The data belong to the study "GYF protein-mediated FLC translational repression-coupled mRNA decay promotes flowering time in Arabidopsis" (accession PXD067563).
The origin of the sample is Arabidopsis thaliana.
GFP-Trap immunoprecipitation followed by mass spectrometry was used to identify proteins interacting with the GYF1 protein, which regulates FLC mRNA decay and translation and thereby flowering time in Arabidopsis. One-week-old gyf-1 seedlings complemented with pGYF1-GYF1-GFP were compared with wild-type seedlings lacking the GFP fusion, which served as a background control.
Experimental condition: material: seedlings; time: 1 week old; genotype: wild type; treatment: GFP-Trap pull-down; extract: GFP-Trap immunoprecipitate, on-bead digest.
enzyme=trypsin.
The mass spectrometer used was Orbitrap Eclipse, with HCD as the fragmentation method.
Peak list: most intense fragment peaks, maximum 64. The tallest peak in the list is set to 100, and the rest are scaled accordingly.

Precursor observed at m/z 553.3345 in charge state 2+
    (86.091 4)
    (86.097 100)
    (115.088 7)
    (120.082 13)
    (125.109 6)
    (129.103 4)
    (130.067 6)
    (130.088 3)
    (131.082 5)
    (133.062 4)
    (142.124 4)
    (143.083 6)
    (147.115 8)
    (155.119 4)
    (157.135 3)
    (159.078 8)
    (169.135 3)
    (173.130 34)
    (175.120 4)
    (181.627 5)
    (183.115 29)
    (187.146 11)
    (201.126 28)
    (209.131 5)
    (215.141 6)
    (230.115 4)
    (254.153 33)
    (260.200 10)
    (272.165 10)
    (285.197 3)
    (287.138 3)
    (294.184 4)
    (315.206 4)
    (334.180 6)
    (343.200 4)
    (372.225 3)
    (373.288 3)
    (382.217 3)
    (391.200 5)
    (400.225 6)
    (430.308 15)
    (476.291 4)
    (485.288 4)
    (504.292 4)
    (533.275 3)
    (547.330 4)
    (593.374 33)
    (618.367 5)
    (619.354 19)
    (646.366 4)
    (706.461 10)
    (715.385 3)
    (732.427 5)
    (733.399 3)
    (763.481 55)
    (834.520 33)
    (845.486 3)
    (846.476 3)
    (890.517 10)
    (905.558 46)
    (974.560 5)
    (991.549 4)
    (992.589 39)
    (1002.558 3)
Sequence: LSAAGIYGILK (prob. 0.99)
Modifications: none | Formula: C52H88N12O14 | Calculated mass: 1104.6543 Da | Precursor mass error: +0.1 ppm | Intensity explained: 77% | Neutral mass: 1104.654 Da
Fragment ions: 86.097 (immonium L/I) | 115.088 (internal-AA-CO) | 129.103 (y1-H2O) | 130.088 (y1-NH3) | 131.082 (internal-SA-CO) | 143.083 (internal-AA) | 147.115 (y1) | 159.078 (internal-SA) | 173.130 (a2) | 183.115 (b2-H2O) | 201.126 (b2) | 230.115 (internal-SAA) | 254.153 (b3-H2O) | 260.200 (y2) | 272.165 (b3) | 287.138 (internal-SAAG) | 315.206 (a4) | 334.180 (internal-GIY) | 343.200 (b4) | 373.288 (y3) | 382.217 (b5-H2O) | 391.200 (internal-GIYG) | 400.225 (b5) | 430.308 (y4) | 593.374 (y5) | 706.461 (y6) | 715.385 (b8-H2O) | 733.399 (b8) | 763.481 (y7) | 834.520 (y8) | 846.476 (b9) | 905.558 (y9) | 992.589 (y10)